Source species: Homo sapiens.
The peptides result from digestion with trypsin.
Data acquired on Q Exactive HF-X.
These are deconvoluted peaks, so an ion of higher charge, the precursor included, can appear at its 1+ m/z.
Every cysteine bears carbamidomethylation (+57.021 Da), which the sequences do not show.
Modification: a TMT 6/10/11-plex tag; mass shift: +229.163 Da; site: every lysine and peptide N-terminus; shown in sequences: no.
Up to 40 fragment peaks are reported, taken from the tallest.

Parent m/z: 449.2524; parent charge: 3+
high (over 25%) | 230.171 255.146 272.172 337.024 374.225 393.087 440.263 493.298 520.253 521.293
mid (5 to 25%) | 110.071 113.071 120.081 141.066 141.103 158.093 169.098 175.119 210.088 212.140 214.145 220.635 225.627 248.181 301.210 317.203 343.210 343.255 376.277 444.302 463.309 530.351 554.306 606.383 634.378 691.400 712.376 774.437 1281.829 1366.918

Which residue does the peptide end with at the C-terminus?
Arginine (R)

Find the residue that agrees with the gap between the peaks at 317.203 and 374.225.
Measured gap 57.022 versus residue mass 57.021: a match to glycine (G).

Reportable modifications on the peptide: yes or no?
Modifications to report: none.

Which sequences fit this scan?
SGFLGTNPAPR (high)

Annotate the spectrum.
Imm-F (120.081); internal-PA-CO (141.103); y1-NH3+ (158.093); internal-PA (169.098); y1+ (175.119); y4++ (220.635); whole tag (230.171); y2-NH3+ (255.146); y2+ (272.172); b1+ (317.203); y3+ (343.210); b2+ (374.225); y4+ (440.263); a3+ (493.298); b3+ (521.293); y5+ (554.306); a4+ (606.383); b4+ (634.378); b5+ (691.400); y7+ (712.376); b6-H2O+ (774.437)

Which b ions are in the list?
b1, b2, b3, b4 and b5.

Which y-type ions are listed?
y1, y2, y3, y4, y5 and y7.

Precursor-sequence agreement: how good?
Theory gives m/z 449.2524; the error is then +0.1 ppm.

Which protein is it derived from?
Decreased expression in renal and prostate cancer protein (DERPC, P0CG12), residues 215 to 225.